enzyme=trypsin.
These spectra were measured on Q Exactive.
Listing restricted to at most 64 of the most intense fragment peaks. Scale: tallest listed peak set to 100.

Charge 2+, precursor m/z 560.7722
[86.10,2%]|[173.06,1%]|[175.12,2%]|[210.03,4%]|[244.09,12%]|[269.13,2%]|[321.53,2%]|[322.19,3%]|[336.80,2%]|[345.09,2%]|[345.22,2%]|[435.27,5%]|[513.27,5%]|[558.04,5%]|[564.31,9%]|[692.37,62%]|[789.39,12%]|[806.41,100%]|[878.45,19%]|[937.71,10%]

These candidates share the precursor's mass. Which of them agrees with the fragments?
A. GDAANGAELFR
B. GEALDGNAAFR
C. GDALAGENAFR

Candidate A. Totals of matched b and y ions: 8 for A, 2 for B and 4 for C.

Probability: 0.99
Fragment annotation:
86.10  immonium L/I
173.06  b2
175.12  y1
244.09  b3
322.19  y2
435.27  y3
564.31  y4
692.37  y6
789.39  y7-NH3
806.41  y7